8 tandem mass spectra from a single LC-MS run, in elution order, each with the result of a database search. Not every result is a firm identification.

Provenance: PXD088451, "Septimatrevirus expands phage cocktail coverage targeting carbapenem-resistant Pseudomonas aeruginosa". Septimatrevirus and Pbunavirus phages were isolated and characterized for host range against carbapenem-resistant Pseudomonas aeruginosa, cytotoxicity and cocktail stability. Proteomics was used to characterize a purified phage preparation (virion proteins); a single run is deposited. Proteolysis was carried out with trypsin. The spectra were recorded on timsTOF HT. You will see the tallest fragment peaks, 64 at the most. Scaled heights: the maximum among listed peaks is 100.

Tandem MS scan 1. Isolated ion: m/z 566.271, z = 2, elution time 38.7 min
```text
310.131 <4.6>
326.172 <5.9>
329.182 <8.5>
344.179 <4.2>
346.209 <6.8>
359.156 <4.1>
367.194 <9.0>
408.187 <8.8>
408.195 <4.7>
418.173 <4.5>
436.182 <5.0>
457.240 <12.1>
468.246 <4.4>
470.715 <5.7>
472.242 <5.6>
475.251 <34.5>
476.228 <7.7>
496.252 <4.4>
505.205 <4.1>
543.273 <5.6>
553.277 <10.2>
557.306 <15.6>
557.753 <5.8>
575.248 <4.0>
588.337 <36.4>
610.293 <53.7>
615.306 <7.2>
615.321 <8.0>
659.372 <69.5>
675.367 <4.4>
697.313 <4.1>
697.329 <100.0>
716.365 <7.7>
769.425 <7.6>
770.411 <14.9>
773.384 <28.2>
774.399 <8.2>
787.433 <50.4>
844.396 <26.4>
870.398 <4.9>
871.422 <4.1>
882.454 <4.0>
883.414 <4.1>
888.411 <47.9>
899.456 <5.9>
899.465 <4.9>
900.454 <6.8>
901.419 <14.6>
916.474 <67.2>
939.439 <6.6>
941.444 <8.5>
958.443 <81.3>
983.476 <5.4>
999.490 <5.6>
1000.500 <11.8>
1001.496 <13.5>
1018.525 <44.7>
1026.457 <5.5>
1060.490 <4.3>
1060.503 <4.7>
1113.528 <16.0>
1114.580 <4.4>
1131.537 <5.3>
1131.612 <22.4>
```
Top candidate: ATAN[Deamidated]GTFTYGK - probable
PTMs: deamidation on N4; Matched intensity: 14%; Protein: Uncharacterized protein (A0A6M4B9K2); Order taken from the database: T2-A3, Y9-K11
Matched peaks:
| m/z | ion |
|---|---|
| 888.411 | y8 |
| 773.384 | y7 |
| 367.194 | y3 |
| 941.444 | y9-H2O |
| 615.321 | y5 |
| 716.365 | y6 |
| 557.753 | p-NH3++ |
| 1131.537 | p |
| 870.398 | y8-H2O |
| 468.246 | y4 |
| 1060.490 | y10 |
| 359.156 | b4 |

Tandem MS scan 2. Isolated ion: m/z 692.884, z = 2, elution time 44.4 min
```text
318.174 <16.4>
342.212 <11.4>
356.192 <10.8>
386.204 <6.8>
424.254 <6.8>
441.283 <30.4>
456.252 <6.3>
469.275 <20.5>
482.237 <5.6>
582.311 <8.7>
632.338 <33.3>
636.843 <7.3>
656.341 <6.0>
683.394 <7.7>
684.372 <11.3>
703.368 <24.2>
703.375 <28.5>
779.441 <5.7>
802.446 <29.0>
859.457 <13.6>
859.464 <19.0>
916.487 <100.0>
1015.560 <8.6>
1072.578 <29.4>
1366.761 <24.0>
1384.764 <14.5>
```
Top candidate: IAGAGVGGVAGSAVGGGK - probable
PTMs: none; Matched intensity: 70%; Order taken from the database: I1-A4, G11-V14, G15-K18
Matched peaks:
| m/z | ion |
|---|---|
| 916.487 | y12 |
| 632.338 | y8 |
| 441.283 | a6 |
| 1072.578 | y14 |
| 802.446 | y10 |
| 703.375 | y9 |
| 469.275 | b6 |
| 859.464 | y11 |
| 318.174 | y4 |
| 1384.764 | p |
| 684.372 | p-NH3++ |
| 1015.560 | y13 |

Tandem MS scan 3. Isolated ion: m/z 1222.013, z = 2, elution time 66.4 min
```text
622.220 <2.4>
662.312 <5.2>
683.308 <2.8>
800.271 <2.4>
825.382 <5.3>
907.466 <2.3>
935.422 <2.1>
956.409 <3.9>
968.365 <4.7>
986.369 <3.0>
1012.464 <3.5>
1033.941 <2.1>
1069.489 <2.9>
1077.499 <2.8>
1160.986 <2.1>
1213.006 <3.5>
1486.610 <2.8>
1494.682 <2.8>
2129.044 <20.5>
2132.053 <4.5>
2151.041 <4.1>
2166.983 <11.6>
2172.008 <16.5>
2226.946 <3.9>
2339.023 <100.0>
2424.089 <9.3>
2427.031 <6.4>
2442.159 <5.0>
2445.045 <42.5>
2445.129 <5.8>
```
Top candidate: NTC[Carbamidomethyl]TYC[Carbamidomethyl]SVGC[Carbamidomethyl]GLIMYSQGDGAK with an M+1 precursor - probable
PTMs: carbamidomethylation on C3, carbamidomethylation on C6 and carbamidomethylation on C10; Matched intensity: 15%; Order taken from the database: N1-T2, T4-C6, S7-V8, G9-L12, S16-K22
Matched peaks:
| m/z | ion |
|---|---|
| 825.382 | y8 |
| 662.312 | y7 |
| 968.365 | b8-H2O |
| 2226.946 | y20 |
| 956.409 | y9 |
| 1213.006 | p-NH3++ |
| 986.369 | b8 |
| 1069.489 | y10 |
| 1486.610 | b13 |
| 800.271 | b6 |
| 622.220 | b5-H2O |
| 1033.941 | y19++ |

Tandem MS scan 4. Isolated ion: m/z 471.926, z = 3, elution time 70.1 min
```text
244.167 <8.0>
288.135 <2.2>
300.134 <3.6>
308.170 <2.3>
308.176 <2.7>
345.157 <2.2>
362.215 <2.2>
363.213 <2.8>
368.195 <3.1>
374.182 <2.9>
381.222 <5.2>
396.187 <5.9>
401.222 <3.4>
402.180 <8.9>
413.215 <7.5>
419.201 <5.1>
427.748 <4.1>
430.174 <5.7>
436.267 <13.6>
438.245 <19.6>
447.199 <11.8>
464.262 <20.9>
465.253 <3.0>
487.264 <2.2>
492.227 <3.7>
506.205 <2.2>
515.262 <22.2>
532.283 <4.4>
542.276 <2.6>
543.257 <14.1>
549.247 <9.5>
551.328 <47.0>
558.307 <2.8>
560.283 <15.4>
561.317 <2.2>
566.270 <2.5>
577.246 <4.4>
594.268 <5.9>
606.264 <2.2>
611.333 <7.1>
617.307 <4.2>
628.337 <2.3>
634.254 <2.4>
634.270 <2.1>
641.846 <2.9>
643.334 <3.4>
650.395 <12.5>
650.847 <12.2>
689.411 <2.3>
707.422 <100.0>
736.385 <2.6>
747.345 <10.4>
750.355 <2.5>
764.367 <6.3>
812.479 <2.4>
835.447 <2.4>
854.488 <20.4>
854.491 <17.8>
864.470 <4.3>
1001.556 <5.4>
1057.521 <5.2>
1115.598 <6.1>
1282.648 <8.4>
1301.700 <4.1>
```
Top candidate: IGGANFFGVLGHPK - confident
PTMs: none; Matched intensity: 58%; Protein: Virion protein (A0A6M4B7P5); Order taken from the database: G2-A4, P13-K14
Matched peaks:
| m/z | ion |
|---|---|
| 707.422 | y7 |
| 551.328 | y5 |
| 854.488 | y8 |
| 438.245 | y4 |
| 560.283 | b6 |
| 543.257 | b6-NH3 |
| 650.395 | y6 |
| 650.847 | y13++ |
| 747.345 | b8-NH3 |
| 244.167 | y2 |
| 413.215 | b5 |
| 764.367 | b8 |
| 1115.598 | y10 |
| 396.187 | b5-NH3 |
| 1001.556 | y9 |
| 381.222 | y3 |
| 427.748 | y8++ |
| 558.307 | y10++ |
| 363.213 | y3-H2O |
| 542.276 | b6-H2O |
| 308.170 | int(LGH) |

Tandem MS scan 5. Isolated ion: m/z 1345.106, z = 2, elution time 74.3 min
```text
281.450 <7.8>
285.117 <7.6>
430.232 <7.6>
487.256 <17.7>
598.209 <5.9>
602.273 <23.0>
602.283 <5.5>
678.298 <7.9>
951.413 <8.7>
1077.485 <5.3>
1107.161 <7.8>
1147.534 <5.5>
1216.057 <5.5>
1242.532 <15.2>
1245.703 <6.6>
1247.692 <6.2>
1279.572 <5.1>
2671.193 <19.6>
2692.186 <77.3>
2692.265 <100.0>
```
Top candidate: NGSGAGGDSIFLANSVQYSDFN[Deamidated]GPGEK - probable
PTMs: deamidation on N22; Matched intensity: 20%; Order taken from the database: N1-S3, G4-A13, N14-V16, Q17-Y18, S19-F21, P24-K27
Matched peaks:
| m/z | ion |
|---|---|
| 487.256 | y5 |
| 1242.532 | y11 |
| 951.413 | y9 |
| 430.232 | y4 |
| 602.283 | y6 |
| 1147.534 | b13 |
| 1216.057 | y24++ |
| 1279.572 | y26-NH3++ |

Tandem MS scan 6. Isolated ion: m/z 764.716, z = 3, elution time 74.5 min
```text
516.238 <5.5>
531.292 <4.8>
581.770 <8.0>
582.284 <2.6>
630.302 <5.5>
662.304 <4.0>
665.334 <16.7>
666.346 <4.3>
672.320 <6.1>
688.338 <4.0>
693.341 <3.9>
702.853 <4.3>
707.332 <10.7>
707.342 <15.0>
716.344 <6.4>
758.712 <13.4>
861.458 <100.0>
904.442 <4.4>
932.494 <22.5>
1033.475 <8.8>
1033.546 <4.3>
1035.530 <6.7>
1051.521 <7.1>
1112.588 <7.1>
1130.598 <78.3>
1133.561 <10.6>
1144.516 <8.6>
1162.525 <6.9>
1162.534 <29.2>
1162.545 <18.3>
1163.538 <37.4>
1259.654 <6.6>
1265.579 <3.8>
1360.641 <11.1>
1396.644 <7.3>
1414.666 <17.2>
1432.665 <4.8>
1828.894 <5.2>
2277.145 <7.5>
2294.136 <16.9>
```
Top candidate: TMLK[Carbamidomethyl]WGEMQPTAPVFAAGGSR - unlikely; alternatively [Carbamidomethyl]-TMLKWGEMQPTAPVFAAGGSR - unlikely
Matched peaks for the leading candidate:
| m/z | ion |
|---|---|
| 861.458 | y9 |
| 1130.598 | y12 |
| 1163.538 | b9 isotope |
| 1162.534 | b9 |
| 932.494 | y10 |
| 1414.666 | b12-NH3 |
| 665.334 | y7 |
| 758.712 | p-H2O+++ |
| 1360.641 | b11 |
| 707.332 | b12-H2O++ |
| 1144.516 | b9-H2O |
| 581.770 | b9++ |
| 1112.588 | y12-H2O |
| 716.344 | b12++ |
| 672.320 | b11-NH3++ |
| 630.302 | b10++ |
| 1828.894 | b16-NH3 |
| 531.292 | b4 |
| 1033.546 | y11 |

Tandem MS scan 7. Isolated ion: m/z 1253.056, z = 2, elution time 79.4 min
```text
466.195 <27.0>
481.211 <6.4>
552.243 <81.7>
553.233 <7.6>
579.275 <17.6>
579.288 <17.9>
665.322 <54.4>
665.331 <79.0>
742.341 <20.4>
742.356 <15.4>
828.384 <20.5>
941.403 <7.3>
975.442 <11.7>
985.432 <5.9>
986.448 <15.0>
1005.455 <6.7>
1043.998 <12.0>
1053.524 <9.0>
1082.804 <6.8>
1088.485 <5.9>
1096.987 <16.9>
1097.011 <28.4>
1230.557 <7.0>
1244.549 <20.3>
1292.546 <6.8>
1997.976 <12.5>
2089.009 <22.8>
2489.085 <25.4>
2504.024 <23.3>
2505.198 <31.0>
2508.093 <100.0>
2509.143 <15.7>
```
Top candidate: GGGEPAT[Dehydrated]IYFDNSQTGWYLGM[Oxidation]DK - unlikely; alternatively GGGE[Dehydrated]PATIYFDNSQTGWYLGM[Oxidation]DK - unlikely; alternatively GGGEPATIYFDNSQT[Dehydrated]GWYLGM[Oxidation]DK - unlikely
Matched peaks for the leading candidate:
| m/z | ion |
|---|---|
| 552.243 | b7 |
| 665.322 | b8 |
| 466.195 | y4 |
| 828.384 | b9 |
| 742.341 | y6 |
| 1244.549 | p-NH3++ |
| 579.275 | y5 |
| 975.442 | b10 |
| 481.211 | int(YLGM[Oxidation]) |
| 985.432 | y8 |

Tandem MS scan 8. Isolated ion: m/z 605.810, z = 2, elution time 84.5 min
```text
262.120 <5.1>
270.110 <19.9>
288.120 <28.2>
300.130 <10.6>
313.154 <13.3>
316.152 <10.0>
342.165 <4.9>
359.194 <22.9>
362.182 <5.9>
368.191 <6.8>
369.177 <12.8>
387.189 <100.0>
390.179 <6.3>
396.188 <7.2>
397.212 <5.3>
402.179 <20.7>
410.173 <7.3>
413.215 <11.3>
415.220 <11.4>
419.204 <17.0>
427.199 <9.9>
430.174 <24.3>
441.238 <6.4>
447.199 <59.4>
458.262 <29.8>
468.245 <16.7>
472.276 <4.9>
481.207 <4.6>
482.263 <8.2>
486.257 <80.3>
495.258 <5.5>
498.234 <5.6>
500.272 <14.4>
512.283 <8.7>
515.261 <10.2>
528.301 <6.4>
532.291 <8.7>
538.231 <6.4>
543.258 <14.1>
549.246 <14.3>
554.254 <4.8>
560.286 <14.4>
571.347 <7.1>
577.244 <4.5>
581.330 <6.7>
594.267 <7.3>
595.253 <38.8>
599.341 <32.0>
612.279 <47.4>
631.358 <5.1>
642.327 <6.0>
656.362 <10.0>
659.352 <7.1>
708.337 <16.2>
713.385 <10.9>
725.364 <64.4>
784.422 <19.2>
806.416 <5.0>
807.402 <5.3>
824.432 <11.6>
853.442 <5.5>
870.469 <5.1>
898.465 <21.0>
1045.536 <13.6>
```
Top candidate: ASEVVIGGANFF - confident
PTMs: none; Matched intensity: 69%; Protein: Virion protein (A0A6M4B7P5); Order taken from the database: A1-E3
Matched peaks:
| m/z | ion |
|---|---|
| 387.189 | b4 |
| 486.257 | b5 |
| 725.364 | y7 |
| 612.279 | y6 |
| 595.253 | y6-NH3 |
| 599.341 | b6 |
| 458.262 | a5 |
| 288.120 | b3 |
| 359.194 | a4 |
| 898.465 | b10 |
| 270.110 | b3-H2O |
| 784.422 | b9 |
| 468.245 | b5-H2O |
| 708.337 | y7-NH3 |
| 1045.536 | b11 |
| 313.154 | y2 |
| 369.177 | b4-H2O |
| 824.432 | y8 |
| 415.220 | int(SEVV) |
| 713.385 | b8 |
| 300.130 | int(GGAN) |
| 316.152 | int(SEV) |
| 656.362 | b7 |
| 427.199 | y3 |
| 410.173 | y3-NH3 |
| 571.347 | a6 |
| 581.330 | b6-H2O |
| 538.231 | y5-NH3 |
| 390.179 | int(GANF) |
| 498.234 | y4 |
| 807.402 | y8-NH3 |
| 870.469 | a10 |
| 262.120 | int(NF) |
| 481.207 | y4-NH3 |